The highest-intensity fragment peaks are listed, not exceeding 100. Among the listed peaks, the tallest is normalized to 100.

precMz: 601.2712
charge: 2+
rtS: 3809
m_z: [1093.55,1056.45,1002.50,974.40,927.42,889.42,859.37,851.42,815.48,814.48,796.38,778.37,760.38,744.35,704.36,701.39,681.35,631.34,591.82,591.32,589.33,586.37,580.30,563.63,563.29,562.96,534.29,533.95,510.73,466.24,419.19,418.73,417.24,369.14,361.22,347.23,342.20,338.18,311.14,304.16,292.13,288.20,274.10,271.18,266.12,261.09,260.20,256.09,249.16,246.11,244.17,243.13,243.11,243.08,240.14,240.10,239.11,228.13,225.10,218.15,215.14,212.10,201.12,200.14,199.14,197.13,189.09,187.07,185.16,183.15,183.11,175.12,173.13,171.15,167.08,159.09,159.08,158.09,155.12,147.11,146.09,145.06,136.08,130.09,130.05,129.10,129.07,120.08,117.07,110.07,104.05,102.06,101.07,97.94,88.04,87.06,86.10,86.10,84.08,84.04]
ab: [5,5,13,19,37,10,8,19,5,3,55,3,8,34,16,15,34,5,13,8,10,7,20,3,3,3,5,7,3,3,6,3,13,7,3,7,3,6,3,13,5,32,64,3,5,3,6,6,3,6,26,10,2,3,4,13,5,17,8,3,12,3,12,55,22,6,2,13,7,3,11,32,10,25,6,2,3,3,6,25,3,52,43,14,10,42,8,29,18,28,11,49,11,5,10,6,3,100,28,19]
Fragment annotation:
84.04  imm. E-H2O
86.10  imm. L/I
88.04  imm. D
102.06  imm. E
104.05  imm. M
117.07  a2
136.08  imm. Y
145.06  b2
158.09  y1-NH3
175.12  y1
246.11  a3
256.09  b3-H2O
271.18  y2-NH3
274.10  b3
288.20  y2
417.24  y3
580.30  y4
681.35  y5
778.37  y6-H2O
796.38  y6
927.42  y7
Likeliest peptide: SGEMDTYELR isolated at M+1
Probability: 0.90
Chemical formula: C49H77N13O20S
Theoretical neutral mass: 1199.5129 Da
Residues the ladder does not order: S1-G2
Probably mixed in: NLDDPIDDER/2 at m/z 601.27, with b2 228.13, y2 304.16, y3 419.19, y6 744.35, y7 859.37, y8 974.40

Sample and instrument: Organism of origin: Nematostella vectensis. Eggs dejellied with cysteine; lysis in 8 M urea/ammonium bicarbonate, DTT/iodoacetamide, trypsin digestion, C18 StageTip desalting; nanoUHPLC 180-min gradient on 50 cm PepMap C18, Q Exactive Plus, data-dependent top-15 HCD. Proteolysis was carried out with trypsin. Fragmented using HCD.